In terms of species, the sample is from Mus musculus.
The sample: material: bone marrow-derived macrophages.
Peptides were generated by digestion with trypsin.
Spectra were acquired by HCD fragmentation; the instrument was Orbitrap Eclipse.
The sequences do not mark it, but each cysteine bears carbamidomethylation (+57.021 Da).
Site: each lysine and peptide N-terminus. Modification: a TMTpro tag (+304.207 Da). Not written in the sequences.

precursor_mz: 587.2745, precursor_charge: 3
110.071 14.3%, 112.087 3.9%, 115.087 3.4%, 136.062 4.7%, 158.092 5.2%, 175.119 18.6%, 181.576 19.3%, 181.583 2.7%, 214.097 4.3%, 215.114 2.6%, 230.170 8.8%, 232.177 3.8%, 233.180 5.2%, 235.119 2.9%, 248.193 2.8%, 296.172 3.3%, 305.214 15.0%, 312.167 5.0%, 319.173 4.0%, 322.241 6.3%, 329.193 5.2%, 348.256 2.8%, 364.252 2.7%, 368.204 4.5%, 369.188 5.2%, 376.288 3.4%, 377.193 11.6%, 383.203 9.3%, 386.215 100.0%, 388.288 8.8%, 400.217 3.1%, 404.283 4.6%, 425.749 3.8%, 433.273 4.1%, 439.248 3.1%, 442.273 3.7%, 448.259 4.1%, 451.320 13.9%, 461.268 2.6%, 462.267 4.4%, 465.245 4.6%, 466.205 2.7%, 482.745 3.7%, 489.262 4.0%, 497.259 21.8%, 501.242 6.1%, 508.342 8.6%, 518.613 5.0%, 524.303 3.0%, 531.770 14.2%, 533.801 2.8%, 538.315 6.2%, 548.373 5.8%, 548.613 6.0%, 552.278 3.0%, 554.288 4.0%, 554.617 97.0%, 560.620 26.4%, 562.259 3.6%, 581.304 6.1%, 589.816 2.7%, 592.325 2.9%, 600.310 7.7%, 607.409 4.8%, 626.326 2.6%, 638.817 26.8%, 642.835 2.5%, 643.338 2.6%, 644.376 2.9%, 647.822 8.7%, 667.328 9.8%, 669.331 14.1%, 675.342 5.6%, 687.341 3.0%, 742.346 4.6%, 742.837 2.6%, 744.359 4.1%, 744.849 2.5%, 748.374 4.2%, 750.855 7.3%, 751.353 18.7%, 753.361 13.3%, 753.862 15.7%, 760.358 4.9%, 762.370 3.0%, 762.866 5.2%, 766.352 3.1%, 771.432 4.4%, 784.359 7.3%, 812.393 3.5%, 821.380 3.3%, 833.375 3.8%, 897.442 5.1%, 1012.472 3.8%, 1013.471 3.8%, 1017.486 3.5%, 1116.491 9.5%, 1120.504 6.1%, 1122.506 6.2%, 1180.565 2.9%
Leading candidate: CSGRLDS(ph)VDGPGR [99%]
Mods: phosphorylation on S7; Elemental formula: C61[13C]7H116N21[15N]2O27PS; Monoisotopic mass: 1758.8045 Da; Explained intensity: 50%; Source protein: Tensin-3 (Tns3, Q5SSZ5); Species: Mus musculus; Neutral mass: 1758.802 Da
Peak labels:
| m/z | ion |
|---|---|
| 175.12 | y1 |
| 329.19 | y3 |
| 386.22 | y4 |
| 501.24 | y5 |
| 600.31 | y6 |
| 465.25 | b1 |
| 552.28 | b2 |
| 383.20 | b4^2 |
| 497.26 | b6^2 |
| 158.09 | y1-NH3 |
| 215.11 | y2-NH3 |
| 312.17 | y3-NH3 |
| 368.20 | y4-H2O |
| 369.19 | y4-NH3 |
| 669.33 | y7-H3PO4 |
| 784.36 | y8-H3PO4 |
| 897.44 | y9-H3PO4 |
| 748.37 | b4-NH3 |
| 531.77 | b7-H3PO4^2 |
| 638.82 | b9-H3PO4^2 |
| 667.33 | b10-H3PO4^2 |
| 744.36 | b12-H3PO4^2 |
| 581.30 | a3 |
| 554.62 | precursor-H3PO4^3 |
| 112.09 | imm(R-NH3) |
| 305.21 | cleaved tag |